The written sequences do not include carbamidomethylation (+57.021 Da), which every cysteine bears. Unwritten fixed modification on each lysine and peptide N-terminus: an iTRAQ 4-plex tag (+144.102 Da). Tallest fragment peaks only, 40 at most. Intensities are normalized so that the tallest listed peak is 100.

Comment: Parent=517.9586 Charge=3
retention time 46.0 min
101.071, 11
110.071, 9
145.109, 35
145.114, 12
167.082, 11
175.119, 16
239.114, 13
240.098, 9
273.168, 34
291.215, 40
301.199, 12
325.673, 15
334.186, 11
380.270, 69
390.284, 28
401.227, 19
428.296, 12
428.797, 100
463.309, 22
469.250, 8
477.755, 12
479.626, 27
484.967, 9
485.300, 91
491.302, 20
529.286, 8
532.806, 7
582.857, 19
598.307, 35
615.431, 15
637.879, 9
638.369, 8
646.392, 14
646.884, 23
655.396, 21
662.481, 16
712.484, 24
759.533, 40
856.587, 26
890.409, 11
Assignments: 291.215 [y1] | 390.284 [y2] | 662.481 [y3] | 759.533 [y4] | 380.270 [y4²⁺] | 856.587 [y5] | 428.797 [y5²⁺] | 273.168 [b1] | 401.227 [b2] | 529.286 [b3] | 463.309 [y6-H3PO4²⁺] | 598.307 [b4-H3PO4] | 532.806 [b7-H3PO4²⁺] | 485.300 [precursor-H3PO4³⁺] | 101.071 [imm. Q] | 145.109 [tag ion]
Candidate peptides:
1) QQQS(+79.97)PPKVK - 0.99
Calculated monoisotopic mass: 1550.8547 Da; Precursor mass error: -0.5 ppm; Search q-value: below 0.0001; Measured neutral mass: 1550.854 Da; Stretches of unproven order: none

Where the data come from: Source species: Mus musculus. Urea/thiourea lysis, reduction/alkylation, trypsin digestion, 4-plex iTRAQ labelling, phosphopeptide enrichment into single, multi and non-phosphorylated pools, offline HILIC fractionation (10 fractions), DDA on Q Exactive Plus. Conditions of this sample: material: primary astrocytes; extract: singly phosphorylated peptides; fraction: 2. Digestion protease: trypsin.